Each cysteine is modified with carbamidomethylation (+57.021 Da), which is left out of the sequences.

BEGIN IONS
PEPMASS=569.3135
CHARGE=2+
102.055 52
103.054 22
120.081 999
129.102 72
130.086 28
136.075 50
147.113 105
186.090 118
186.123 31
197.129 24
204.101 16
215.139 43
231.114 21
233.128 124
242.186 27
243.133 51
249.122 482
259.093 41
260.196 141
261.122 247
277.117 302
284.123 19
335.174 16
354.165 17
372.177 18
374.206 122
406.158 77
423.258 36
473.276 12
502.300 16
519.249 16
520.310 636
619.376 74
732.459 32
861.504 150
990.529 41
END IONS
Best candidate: FEELVPYLK
Conf.: 0.99
Close rivals: n/a
Formula: C56H84N10O15; Monoisotopic mass: 1136.6118 Da; Error: +0.6 ppm; Explained intensity: 93%; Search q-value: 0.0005; Protein match: Clathrin heavy chain (DASC09_028670, A0AAV5QLW8); Protein positions: 1163-1171; Neutral mass: 1136.612 Da; Order not fixed by the main ion series: F1-E2
Annotated peaks: 147.113 -> y1, 260.196 -> y2, 423.258 -> y3, 520.310 -> y4, 619.376 -> y5, 732.459 -> y6, 861.504 -> y7, 277.117 -> b2, 406.158 -> b3, 519.249 -> b4, 129.102 -> y1-H2O, 130.086 -> y1-NH3, 242.186 -> y2-H2O, 502.300 -> y4-H2O, 249.122 -> a2, 197.129 -> internal VP, 215.139 -> internal EL-CO, 233.128 -> internal PY-CO, 243.133 -> internal EL, 259.093 -> internal EE, 261.122 -> internal PY, 354.165 -> internal EEL-H2O, 372.177 -> internal EEL, 374.206 -> internal PYL, 473.276 -> internal LVPY, 102.055 -> imm. E, 120.081 -> imm. F, 136.075 -> imm. Y

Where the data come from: Species of origin: Saccharomycopsis capsularis. The study tests whether the conserved tRNA-Leu(CAG) gene in Saccharomycopsis yeasts leads to leucine translation of CUG codons, which are normally read as serine. This dataset holds proteomics of wild-type S. capsularis grown vegetatively on YPD agar, measured as whole cell lysates or pseudo-fractions. Cells scraped from plates, lysed and digested with LysC/trypsin using Preomics iST kit, with or without iST column fractionation; C18 nanoLC (60 or 180 min gradient) on Q Exactive, data-dependent top-12 HCD. Experimental condition: strain: NRRL Y-17639; genotype: wild type; material: cells; medium: YPD agar; time: vegetative growth, 3 days. The protease used was trypsin. The mass spectrometer was Q Exactive. Charge deconvolution was applied to those fragments whose charge was readable.